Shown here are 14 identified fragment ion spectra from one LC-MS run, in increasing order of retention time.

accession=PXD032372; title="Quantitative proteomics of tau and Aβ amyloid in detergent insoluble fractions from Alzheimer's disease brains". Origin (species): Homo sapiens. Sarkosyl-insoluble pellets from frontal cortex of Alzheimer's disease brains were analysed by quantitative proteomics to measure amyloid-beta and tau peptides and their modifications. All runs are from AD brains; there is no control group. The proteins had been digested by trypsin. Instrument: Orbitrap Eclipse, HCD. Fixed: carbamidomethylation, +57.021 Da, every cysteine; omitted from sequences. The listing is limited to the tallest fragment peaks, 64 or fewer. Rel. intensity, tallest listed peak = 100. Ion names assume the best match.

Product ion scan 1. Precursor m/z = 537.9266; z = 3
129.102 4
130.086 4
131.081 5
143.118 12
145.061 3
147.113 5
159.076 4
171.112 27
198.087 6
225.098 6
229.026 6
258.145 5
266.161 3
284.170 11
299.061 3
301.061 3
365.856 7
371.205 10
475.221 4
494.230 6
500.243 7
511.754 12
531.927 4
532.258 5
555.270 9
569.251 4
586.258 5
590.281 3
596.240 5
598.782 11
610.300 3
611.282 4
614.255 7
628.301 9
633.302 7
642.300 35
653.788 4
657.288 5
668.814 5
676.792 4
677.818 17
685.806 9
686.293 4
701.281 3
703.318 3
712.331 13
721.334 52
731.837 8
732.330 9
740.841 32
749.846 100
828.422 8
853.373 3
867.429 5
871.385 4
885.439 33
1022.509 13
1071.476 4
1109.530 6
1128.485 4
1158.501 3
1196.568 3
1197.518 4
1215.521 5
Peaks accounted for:
y1 +K 147.113
y2 +H 284.170
y3 +S 371.205
y4 +E 500.243
y5 +Q 628.301
y7 +SI 828.422
y8 +G 885.439
y9 +H 1022.509
y9++ 511.754
y10 +S 1109.530
y10++ 555.270
y11 +S 1196.568
y11++ 598.782
y12++ +S 642.300
y13++ +A 677.818
y14++ +S 721.334
y15++ +G 749.846
b2 +LG 171.112
b3 +S 258.145
b7 590.281
b10 +HGS 871.385
y1-H2O 129.102
y1-NH3 130.086
y2-H2O 266.161
y5-H2O 610.300
y5-NH3 611.282
y8-H2O 867.429
y12-H2O++ 633.302
y13-H2O++ 668.814
y14-H2O++ 712.331
y15-H2O++ 740.841
b10-H2O 853.373
a2 143.118
parent-H2O+++ 531.927
parent-NH3+++ 532.258
internal SA-CO 131.081
internal GS 145.061
internal SA 159.076
internal SH 225.098
Peptide: LGSASSSHGSIQESHK
Reliability: secure, 99%
Molecular formula: C65H106N22O26; Precursor mass error: -4.3 ppm; Protein: Calcium/calmodulin-dependent protein kinase type IV (CAMK4, Q16566); Organism: Homo sapiens; Observed mass: 1610.758 Da

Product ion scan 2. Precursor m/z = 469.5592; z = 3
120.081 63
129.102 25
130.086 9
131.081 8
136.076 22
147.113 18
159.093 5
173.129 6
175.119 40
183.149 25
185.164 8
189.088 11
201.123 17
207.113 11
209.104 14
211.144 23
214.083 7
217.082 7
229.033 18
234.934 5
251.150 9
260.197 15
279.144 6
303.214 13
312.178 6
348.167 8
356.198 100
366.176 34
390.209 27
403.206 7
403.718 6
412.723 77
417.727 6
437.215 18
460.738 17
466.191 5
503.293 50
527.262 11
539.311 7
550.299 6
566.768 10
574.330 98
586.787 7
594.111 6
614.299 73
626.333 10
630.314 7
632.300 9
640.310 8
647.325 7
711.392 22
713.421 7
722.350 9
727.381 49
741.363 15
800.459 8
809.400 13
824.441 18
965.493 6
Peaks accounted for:
y1 +R 175.119
y4 +HVQ 539.311
y5 +S 626.333
y6 +D 741.363
y11++ 586.787
y12++ +S 630.314
b5 466.191
a2 207.113
Imm-F 120.081
Peptide: FSSGSSIDSHVQR
Reliability: probable, 90%
Molecular formula: C58H91N19O22; Precursor mass error: -2.0 ppm; Protein: Small G protein signaling modulator 2 (SGSM2, O43147); Organism: Homo sapiens; Observed mass: 1405.656 Da
Looks chimeric with: GGPGPAVASAR, 2+, precursor 470.25. Ions: b5 366.176, b6 437.215, y5 503.293, y6 574.330

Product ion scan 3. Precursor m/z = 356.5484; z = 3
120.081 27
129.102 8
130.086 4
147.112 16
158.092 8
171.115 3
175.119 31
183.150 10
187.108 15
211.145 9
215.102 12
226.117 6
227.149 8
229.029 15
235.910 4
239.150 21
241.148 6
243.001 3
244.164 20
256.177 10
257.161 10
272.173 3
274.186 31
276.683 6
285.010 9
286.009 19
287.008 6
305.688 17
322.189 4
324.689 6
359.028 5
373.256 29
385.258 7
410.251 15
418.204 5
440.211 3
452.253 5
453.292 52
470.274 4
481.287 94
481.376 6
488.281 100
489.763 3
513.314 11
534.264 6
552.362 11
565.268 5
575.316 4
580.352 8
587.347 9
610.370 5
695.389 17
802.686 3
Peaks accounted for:
y1 +R 175.119
y2 +V 274.186
y3 +V 373.256
y4 +D 488.281
y5 +V 587.347
b2 +VR 256.177
b4 +PG 410.251
b5 +A 481.287
b5++ 241.148
b6 +V 580.352
b7 +D 695.389
y1-NH3 158.092
y2-NH3 257.161
y4-H2O 470.274
b2-NH3 239.150
b2-NH3++ 120.081
a5 453.292
a6 552.362
internal AV 171.115
internal VD-CO 187.108
internal VD 215.102
internal PGA 226.117
internal PGAVD 440.211
Peptide: VRPGAVDVVR
Reliability: secure, 99%
Molecular formula: C46H82N16O13; Precursor mass error: -1.3 ppm; Protein: Membrane-associated phosphatidylinositol transfer protein 3 (PITPNM3, Q9BZ71); Organism: Homo sapiens; Observed mass: 1066.623 Da

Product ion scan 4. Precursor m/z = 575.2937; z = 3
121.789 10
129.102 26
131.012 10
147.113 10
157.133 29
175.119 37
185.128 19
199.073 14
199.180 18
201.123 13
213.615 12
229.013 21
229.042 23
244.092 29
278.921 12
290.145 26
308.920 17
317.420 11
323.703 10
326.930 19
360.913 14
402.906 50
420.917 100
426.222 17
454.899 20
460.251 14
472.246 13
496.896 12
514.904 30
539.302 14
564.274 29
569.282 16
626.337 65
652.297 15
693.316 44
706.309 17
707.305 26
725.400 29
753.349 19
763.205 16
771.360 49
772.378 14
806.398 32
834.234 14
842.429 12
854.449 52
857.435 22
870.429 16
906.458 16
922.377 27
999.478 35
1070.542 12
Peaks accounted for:
y1 +R 175.119
y3 +HN 426.222
y3++ 213.615
y4 +I 539.302
y5 +S 626.337
y6 +V 725.400
y7 +E 854.449
b7 771.360
b8 +V 870.429
b9 +E 999.478
b6-H2O 652.297
b7-H2O 753.349
parent-H2O+++ 569.282
Peptide: ERPAESTVEVSIHNR
Reliability: secure, 99%
Molecular formula: C71H118N24O26; Precursor mass error: -3.3 ppm; Protein: IQ motif and SEC7 domain-containing protein 3 (IQSEC3, Q9UPP2); Organism: Homo sapiens; Observed mass: 1722.859 Da

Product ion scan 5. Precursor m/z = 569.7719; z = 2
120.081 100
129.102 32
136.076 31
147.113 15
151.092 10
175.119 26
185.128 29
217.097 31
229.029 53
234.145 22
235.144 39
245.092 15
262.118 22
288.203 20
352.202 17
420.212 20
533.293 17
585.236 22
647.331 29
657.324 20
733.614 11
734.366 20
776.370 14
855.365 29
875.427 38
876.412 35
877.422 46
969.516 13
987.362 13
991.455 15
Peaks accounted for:
y1 +K 147.113
y2 +S 234.145
y4 +GE 420.212
y5 +L 533.293
y6 +N 647.331
y8 +TE 877.422
y9 +N 991.455
b2 +FN 262.118
b7 776.370
y1-H2O 129.102
b2-NH3 245.092
Imm-F 120.081
Peptide: FNTENLGESK
Reliability: secure, 99%
Molecular formula: C48H75N13O19; Precursor mass error: -0.9 ppm; Protein: Nesprin-1 (SYNE1, Q8NF91); Organism: Homo sapiens; Observed mass: 1137.529 Da

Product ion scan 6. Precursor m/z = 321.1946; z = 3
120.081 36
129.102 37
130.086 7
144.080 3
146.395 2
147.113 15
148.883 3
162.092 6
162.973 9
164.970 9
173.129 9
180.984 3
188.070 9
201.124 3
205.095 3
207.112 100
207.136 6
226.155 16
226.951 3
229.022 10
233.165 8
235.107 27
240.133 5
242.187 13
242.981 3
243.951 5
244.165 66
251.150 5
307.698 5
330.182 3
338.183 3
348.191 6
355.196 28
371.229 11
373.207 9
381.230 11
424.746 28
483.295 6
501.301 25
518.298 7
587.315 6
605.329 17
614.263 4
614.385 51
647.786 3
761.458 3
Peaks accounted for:
y1 +K 147.113
y2 +P 244.165
y3 +E 373.207
y4 +K 501.301
y5 +L 614.385
y5++ 307.698
y6 +F 761.458
y6++ 381.230
y7++ +S 424.746
b2 +LS 201.124
b3 +F 348.191
y1-H2O 129.102
y1-NH3 130.086
y2-H2O 226.155
y3-H2O 355.196
y4-H2O 483.295
b3-H2O 330.182
a2 173.129
internal SF-CO 207.112
internal SF 235.107
internal LK 242.187
internal LKE 371.229
internal FLKE 518.298
Imm-F 120.081
Peptide: LSFLKEPK
Reliability: secure, 99%
Molecular formula: C46H76N10O12; Precursor mass error: -2.5 ppm; Protein: Ankyrin-3 (ANK3, Q12955); Organism: Homo sapiens; Observed mass: 960.562 Da

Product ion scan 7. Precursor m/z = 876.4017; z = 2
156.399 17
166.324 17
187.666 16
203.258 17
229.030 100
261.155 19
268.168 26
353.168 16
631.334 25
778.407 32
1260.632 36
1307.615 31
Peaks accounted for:
y2 +NK 261.155
y5 +LQE 631.334
y6 +F 778.407
y11 1307.615
Peptide: LDESGEDEVFLQENK
Reliability: probable, 90%
Molecular formula: C74H114N18O31; Precursor mass error: -0.5 ppm; Protein: PH and SEC7 domain-containing protein 3 (PSD3, Q9NYI0); Organism: Homo sapiens; Observed mass: 1750.789 Da

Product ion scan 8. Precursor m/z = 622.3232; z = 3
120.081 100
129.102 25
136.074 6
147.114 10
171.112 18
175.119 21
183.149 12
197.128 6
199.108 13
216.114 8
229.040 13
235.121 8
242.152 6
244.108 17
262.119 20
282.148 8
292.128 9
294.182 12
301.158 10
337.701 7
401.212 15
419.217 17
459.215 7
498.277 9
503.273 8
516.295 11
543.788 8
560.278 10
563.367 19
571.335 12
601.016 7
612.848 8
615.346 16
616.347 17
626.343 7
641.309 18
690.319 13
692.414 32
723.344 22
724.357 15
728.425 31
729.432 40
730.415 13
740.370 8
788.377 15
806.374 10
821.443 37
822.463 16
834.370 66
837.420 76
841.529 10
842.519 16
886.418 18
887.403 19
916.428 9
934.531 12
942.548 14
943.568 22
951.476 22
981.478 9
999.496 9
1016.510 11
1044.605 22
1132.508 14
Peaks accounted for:
y1 +R 175.119
y4 +FLK 563.367
y5 +E 692.414
y6 +E 821.443
y7 +L 934.531
y8++ +P 516.295
b3 +GSR 301.158
b6 +PYE 690.319
b8 +SG 834.370
y5-H2O++ 337.701
b15-NH3++ 837.420
a8 806.374
Imm-F 120.081
Imm-Y 136.074
Peptide: GSRPYESGPLEEFLKR
Reliability: secure, 99%
Molecular formula: C83H129N23O26; Precursor mass error: -0.1 ppm; Protein: 85/88 kDa calcium-independent phospholipase A2 (PLA2G6, O60733); Organism: Homo sapiens; Observed mass: 1863.948 Da

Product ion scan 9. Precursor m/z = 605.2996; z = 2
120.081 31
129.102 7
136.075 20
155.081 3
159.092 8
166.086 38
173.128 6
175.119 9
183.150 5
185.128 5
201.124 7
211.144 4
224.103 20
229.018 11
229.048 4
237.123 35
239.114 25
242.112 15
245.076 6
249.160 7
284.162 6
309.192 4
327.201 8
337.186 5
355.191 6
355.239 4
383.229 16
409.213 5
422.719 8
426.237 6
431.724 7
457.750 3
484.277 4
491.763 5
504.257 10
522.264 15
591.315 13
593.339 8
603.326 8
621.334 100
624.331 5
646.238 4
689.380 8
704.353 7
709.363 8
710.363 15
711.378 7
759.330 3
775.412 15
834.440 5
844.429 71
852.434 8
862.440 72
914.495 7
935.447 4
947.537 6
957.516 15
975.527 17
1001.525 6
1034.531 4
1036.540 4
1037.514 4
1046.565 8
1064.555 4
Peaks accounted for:
y1 +R 175.119
y5 689.380
y6 +Y 852.434
b2 +DE 245.076
Imm-Y 136.075
Peptide: DELYIQLCR
Reliability: probable, 90%
Molecular formula: C52H84N14O17S; Precursor mass error: -1.1 ppm; Protein: Rho GTPase-activating protein 39 (ARHGAP39, Q9C0H5); Organism: Homo sapiens; Observed mass: 1208.585 Da

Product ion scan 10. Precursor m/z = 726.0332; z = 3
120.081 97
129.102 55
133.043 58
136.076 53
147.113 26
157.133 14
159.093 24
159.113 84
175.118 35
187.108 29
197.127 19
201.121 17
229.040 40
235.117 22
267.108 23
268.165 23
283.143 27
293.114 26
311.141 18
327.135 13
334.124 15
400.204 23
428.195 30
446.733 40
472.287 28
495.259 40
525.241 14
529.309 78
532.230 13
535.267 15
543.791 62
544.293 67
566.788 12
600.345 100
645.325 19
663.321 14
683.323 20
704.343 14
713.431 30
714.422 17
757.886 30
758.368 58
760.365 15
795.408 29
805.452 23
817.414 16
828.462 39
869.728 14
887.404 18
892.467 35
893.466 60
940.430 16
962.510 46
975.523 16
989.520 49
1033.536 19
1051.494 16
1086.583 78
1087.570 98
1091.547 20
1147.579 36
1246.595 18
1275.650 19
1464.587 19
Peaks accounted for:
y1 +R 175.118
y7 795.408
y8 +P 892.467
y8++ 446.733
y9 +P 989.520
y9++ 495.259
y10 +P 1086.583
y10++ 543.791
y11 +C 1246.595
b8 817.414
y10-NH3++ 535.267
b2-H2O 197.127
b6-H2O 645.325
internal PGL 268.165
internal PGLC 428.195
Imm-C(cam) 133.043
Imm-Y 136.076
y10++ isotope 544.293
Peptide: LTVDAYPGLCPPPPLESGHR
Reliability: probable, 90%
Molecular formula: C97H150N26O29S; Precursor mass error: -0.2 ppm; Protein: Kinase suppressor of Ras 2 (KSR2, Q6VAB6); Organism: Homo sapiens; Observed mass: 2175.078 Da

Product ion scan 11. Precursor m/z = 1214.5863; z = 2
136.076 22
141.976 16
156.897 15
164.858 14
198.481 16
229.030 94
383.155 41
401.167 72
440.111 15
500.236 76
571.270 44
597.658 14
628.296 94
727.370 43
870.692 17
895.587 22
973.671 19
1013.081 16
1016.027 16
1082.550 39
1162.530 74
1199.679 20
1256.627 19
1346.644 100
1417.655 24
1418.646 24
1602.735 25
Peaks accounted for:
y11 1162.530
y13 +PS 1346.644
y14 +A 1417.655
y16 +AN 1602.735
b4 401.167
b5 +V 500.236
b6 +A 571.270
b7 +G 628.296
b8 +V 727.370
b12 1082.550
b4-H2O 383.155
y14 isotope 1418.646
Peptide: (+42.01)-AASEVAGVVANAPSPPESSSLCASK
Reliability: probable, 90%
Molecular formula: C101H166N28O39S; Precursor mass error: -0.3 ppm; Protein: RING finger protein 214 (RNF214, Q8ND24); Organism: Homo sapiens; Observed mass: 2427.158 Da

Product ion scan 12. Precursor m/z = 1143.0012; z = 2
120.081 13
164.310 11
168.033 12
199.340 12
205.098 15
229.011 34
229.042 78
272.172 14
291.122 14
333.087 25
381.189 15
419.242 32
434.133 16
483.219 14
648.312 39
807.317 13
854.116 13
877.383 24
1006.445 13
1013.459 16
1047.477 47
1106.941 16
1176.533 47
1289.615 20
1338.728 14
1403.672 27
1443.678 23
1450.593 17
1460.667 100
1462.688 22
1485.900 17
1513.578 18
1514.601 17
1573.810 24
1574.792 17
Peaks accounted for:
y2 +PR 272.172
y3 +F 419.242
y6 +GGD 648.312
y8 +ND 877.383
y10 +GL 1047.477
y11 +E 1176.533
y12 +L 1289.615
y13 +N 1403.672
y14 +G 1460.667
b7-H2O 807.317
a2 205.098
internal CGD 333.087
internal TCGD 434.133
Imm-F 120.081
Peptide: MTCGDFIGNLEGLNDGGDFPR
Reliability: probable, 90%
Molecular formula: C96H145N27O34S2; Precursor mass error: -0.4 ppm; Protein: PH and SEC7 domain-containing protein 1 (PSD, A5PKW4); Organism: Homo sapiens; Observed mass: 2283.988 Da

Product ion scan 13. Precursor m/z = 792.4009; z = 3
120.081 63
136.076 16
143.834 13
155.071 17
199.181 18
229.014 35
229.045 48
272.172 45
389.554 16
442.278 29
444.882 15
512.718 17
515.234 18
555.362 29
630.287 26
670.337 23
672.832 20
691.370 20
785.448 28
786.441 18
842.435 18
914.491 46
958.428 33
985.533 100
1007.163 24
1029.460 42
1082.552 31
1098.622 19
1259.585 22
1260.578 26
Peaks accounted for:
y2 +PR 272.172
y4 +GI 442.278
y5 +L 555.362
y7 +TE 785.448
y8 +E 914.491
y9 +A 985.533
y10 +I 1098.622
b8 958.428
b9 +A 1029.460
b9++ 515.234
b11-H2O++ 630.287
Imm-F 120.081
Peptide: SNRENLEDAFTIAETELGIPR
Reliability: probable, 90%
Molecular formula: C101H163N29O37; Precursor mass error: +1.9 ppm; Protein: Nesprin-1 (SYNE1, Q8NF91); Organism: Homo sapiens; Observed mass: 2374.181 Da

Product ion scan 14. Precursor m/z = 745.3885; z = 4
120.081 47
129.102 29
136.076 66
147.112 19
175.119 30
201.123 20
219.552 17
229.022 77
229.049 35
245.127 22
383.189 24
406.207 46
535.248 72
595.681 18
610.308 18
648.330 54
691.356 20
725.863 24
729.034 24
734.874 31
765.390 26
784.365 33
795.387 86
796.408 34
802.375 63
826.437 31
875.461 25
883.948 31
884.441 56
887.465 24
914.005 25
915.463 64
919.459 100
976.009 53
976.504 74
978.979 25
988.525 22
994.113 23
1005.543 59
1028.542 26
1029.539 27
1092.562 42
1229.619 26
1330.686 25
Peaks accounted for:
y1 +R 175.119
y4 +GSS 406.207
y5 +E 535.248
y6 +L 648.330
y7 +F 795.387
y9 +PL 1005.543
y10 +S 1092.562
y11 +H 1229.619
y12 +T 1330.686
y15++ +ALH 826.437
y16++ +D 883.948
y17++ +A 919.459
y18++ +L 976.009
b2 +FP 245.127
b8 802.375
b9 +L 915.463
b10 +L 1028.542
b17++ 875.461
y9-NH3 988.525
y13-NH3++ 725.863
b8-H2O 784.365
b19-NH3++ 978.979
a9 887.465
internal SL 201.123
Imm-F 120.081
y18++ isotope 976.504
b10 isotope 1029.539
Peptide: FPLGDGQSLLLADALHTHSPLFLEGSSR
Reliability: secure, 98%
Molecular formula: C134H208N36O41; Precursor mass error: -1.6 ppm; Protein: Membrane-associated phosphatidylinositol transfer protein 3 (PITPNM3, Q9BZ71); Organism: Homo sapiens; Observed mass: 2977.525 Da